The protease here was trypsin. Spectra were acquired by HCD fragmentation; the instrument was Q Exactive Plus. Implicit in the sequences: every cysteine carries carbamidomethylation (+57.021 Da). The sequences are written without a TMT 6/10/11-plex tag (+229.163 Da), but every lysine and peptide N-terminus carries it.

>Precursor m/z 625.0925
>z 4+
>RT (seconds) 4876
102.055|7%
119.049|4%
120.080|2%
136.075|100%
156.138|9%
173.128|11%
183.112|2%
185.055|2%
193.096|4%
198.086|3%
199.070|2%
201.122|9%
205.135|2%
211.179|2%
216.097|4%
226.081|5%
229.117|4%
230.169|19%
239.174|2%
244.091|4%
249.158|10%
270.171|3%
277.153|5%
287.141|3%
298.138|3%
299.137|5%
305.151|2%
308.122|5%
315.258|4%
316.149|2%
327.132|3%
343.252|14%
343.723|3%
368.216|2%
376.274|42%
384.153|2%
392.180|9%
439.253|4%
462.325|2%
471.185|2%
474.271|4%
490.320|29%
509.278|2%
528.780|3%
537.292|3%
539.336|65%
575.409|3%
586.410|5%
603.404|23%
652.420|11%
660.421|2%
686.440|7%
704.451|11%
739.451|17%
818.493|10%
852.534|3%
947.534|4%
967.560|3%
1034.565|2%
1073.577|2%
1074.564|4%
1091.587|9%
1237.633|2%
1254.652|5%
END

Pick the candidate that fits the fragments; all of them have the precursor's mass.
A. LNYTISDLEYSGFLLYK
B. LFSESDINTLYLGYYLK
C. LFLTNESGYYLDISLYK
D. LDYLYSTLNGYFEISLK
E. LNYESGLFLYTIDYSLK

C, sequence LFLTNESGYYLDISLYK.

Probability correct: 99%
Ion assignments: Y immonium (136.075) | y2 (539.336) | y1 (376.274) | b2 (490.320) | b3 (603.404) | whole tag (230.169) | y4 (739.451) | b1 (343.252) | int. IS-CO (173.128) | y3 (652.420) | b4 (704.451) | b5 (818.493) | int. YL-CO (249.158) | int. YLD (392.180) | int. IS (201.122) | b8 (1091.587) | b4-H2O (686.440) | E immonium (102.055) | int. NE-H2O (226.081) | int. YY-CO (299.137) | int. YL (277.153) | b9 (1254.652) | int. SGY (308.122) | b6 (947.534) | int. TN (216.097) | a1 (315.258) | int. NE (244.091) | int. LD (229.117) | b8-NH3 (1074.564) | a3 (575.409) | int. YY (327.132) | y6 (967.560) | y5 (852.534) | int. DIS-H2O (298.138) | y2(2+) (270.171) | int. TN-H2O (198.086) | a2 (462.325) | b7 (1034.565) | int. GYY (384.153) | F immonium (120.080) | b8-H2O (1073.577) | int. DIS (316.149) | b9-NH3 (1237.633) | int. IS-H2O (183.112) | int. SGYY (471.185)